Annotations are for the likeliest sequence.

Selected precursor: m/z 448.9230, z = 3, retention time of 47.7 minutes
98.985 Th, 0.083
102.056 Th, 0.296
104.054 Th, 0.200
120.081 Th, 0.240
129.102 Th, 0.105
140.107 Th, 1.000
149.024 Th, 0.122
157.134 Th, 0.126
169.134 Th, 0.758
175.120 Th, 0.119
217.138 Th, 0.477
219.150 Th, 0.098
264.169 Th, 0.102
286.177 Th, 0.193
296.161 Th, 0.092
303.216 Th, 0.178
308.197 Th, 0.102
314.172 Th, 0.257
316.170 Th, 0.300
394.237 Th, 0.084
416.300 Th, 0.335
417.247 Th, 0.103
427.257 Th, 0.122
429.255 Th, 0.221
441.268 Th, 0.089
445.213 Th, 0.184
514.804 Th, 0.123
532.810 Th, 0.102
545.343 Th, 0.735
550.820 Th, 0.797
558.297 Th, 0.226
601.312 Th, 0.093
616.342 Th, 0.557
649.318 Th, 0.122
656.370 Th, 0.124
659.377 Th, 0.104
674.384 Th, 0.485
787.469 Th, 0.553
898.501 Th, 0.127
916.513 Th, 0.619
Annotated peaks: 550.820 y8++, 545.343 y4+, 916.513 y7+, 616.342 y9++, 787.469 y6+, 674.384 y5+, 217.138 a2+, 416.300 y3+, 316.170 int. MK[Propionyl], 102.056 imm E, 314.172 int. K[Propionyl]E, 558.297 b4+, 429.255 b3+, 104.054 imm M, 286.177 int. K[Propionyl]E-CO, 445.213 int. MK[Propionyl]E, 303.216 y2+, 898.501 y7-H2O+, 656.370 y5-H2O+, 427.257 int. K[Propionyl]EL, 129.102 y1-H2O+, 264.169 y4-H2O++, 296.161 int. K[Propionyl]E-H2O, 394.237 y6++
Best hit: LMK[Propionyl]ELEEIRK
Confidence: 0.90
Modified residues: propionylation on K3
Elemental formula: C59H105N15O18S
Monoisotopic mass: 1343.7483 Da
Matched intensity: 69%
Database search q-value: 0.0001

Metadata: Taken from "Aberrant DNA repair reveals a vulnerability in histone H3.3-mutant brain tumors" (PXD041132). Organism of origin: Homo sapiens. The study asks how pediatric glioma histone H3.3 mutations (K27M, G34R, G34V) affect histone modifications alongside aberrant DNA repair. U2OS cells expressing SNAP-tagged wild-type or mutant H3.3 were extracted, and histone bands were profiled for post-translational modifications by label-free LC-MS/MS, with solvent blanks included. Sample conditions: strain: U2OS; material: cells (histone gel bands from total extract). The proteins were cleaved with trypsin. Instrument used: Q Exactive HF. Fragmentation used: HCD.